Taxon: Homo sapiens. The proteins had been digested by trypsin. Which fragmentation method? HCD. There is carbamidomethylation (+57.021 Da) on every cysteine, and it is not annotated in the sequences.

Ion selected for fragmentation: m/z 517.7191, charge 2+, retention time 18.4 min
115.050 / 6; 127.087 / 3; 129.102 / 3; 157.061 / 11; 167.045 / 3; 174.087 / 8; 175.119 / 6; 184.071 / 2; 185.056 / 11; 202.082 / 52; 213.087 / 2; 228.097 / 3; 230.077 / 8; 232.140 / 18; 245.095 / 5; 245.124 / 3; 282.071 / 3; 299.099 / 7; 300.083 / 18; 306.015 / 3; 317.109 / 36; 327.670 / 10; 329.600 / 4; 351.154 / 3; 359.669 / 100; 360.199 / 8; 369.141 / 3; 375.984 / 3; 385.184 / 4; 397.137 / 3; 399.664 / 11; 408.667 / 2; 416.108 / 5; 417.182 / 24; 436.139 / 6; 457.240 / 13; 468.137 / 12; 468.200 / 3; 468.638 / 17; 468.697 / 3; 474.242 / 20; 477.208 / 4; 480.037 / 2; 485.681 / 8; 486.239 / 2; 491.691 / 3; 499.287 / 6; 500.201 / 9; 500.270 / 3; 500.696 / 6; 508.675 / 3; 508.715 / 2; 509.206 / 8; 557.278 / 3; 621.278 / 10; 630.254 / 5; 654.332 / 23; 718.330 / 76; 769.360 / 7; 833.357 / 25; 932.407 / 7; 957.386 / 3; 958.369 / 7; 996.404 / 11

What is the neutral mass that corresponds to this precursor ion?
Take the m/z, subtract 1.00728, multiply what remains by 2, and you get 1033.424 Da.

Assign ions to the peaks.
mz,ion
175.119,y1
232.140,y2
360.199,y3
474.242,y4
621.278,y5
718.330,y6
359.669,y6++
833.357,y7
417.182,y7++
202.082,b2
317.109,b3
557.278,y5-CH4SO
654.332,y6-CH4SO
327.670,y6-CH4SO++
351.154,y6-NH3++
769.360,y7-CH4SO
385.184,y7-CH4SO++
408.667,y7-NH3++
184.071,b2-H2O
185.056,b2-NH3
299.099,b3-H2O
300.083,b3-NH3
397.137,b4-NH3
174.087,a2
508.715,precursor-H2O++
509.206,precursor-NH3++
213.087,int(DP)
230.077,int(ND)
245.095,int(PM[+15.9949])

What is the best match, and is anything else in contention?
SNDPM[+15.9949]NQGR [99%]

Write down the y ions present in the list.
y1, y2, y3, y4, y5, y6 and y7.